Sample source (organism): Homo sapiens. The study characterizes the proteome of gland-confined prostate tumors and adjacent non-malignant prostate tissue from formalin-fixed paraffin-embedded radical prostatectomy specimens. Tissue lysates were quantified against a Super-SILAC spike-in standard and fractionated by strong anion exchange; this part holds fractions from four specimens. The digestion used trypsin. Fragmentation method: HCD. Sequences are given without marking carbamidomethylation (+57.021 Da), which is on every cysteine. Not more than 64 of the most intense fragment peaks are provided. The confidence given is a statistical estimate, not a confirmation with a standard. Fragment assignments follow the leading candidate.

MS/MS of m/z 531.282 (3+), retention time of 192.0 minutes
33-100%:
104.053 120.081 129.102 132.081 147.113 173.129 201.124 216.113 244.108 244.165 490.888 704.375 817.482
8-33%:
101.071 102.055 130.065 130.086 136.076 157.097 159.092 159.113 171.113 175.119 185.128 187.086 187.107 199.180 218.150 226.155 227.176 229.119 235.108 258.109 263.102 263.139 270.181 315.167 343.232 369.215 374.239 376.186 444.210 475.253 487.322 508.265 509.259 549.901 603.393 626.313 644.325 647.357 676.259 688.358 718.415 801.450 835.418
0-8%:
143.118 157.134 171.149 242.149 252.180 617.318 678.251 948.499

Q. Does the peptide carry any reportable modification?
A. The answer is no.

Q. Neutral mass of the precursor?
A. The neutral mass is 1590.824 Da, from (m/z − 1.00728) × 3.

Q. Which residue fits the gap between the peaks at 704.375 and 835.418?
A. The peaks are 131.043 apart, matching methionine (M) with residue mass 131.040.

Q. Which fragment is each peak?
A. 147.113 y1 +K, 218.150 y2 +A, 159.113 y3++ +V, 374.239 y4 +G, 487.322 y5 +L, 244.165 y5++, 647.357 y6 +C, 704.375 y7 +G, 835.418 y8 +M, 948.499 y9 +L, 201.124 b2 +SI, 644.325 b6, 129.102 y1-H2O, 130.086 y1-NH3, 369.215 b4-H2O, 626.313 b6-H2O, 173.129 a2, 270.181 int(LGV), 315.167 int(SVQ), 444.210 int(SVQE), 101.071 imm. Q, 102.055 imm. E, 104.053 imm. M

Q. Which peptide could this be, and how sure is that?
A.
1) SISVQELMGCLGVAK [0.99]